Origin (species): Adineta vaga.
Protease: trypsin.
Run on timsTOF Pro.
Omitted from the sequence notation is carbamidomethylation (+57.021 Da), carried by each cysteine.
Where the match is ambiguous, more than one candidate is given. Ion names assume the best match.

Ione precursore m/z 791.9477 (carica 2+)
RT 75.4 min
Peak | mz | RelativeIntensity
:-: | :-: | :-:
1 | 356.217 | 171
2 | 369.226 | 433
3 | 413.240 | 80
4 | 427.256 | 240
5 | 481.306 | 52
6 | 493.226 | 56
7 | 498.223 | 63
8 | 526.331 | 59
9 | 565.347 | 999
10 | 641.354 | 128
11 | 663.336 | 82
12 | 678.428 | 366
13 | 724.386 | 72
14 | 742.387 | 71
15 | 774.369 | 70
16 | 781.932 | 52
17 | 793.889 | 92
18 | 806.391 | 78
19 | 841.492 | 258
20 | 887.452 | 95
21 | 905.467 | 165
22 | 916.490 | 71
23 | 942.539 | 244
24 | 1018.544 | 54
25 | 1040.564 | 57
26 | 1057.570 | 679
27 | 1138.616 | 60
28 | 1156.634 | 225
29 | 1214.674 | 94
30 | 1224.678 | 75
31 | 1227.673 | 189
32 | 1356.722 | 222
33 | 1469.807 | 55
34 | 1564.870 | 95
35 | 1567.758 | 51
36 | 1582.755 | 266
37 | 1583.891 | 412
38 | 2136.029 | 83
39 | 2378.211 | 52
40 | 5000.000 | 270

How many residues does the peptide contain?
The peptide is 14 residues long.

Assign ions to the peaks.
y3 (369.226) | y5 (565.347) | y6 (678.428) | y7 (841.492) | y8 (942.539) | y9 (1057.570) | y10 (1156.634) | y11 (1227.673) | y12 (1356.722) | y13 (1469.807) | b3 (356.217) | b4 (427.256) | b5 (526.331) | b6 (641.354) | b7 (742.387) | b8 (905.467) | b9 (1018.544) | b11 (1214.674) | y10-H2O (1138.616) | b7-H2O (724.386) | b8-H2O (887.452) | int(LEAV) (413.240)

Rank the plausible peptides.
LLEAVDTYIPVPPR
Confidence: 99%
Close rivals: nothing close

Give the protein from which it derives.
Elongation factor Tu, mitochondrial (JYZ213_LOCUS13366, A0A814D4R8, Adineta steineri), residues 396 to 409 (shared; other genes: 4).

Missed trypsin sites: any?
None.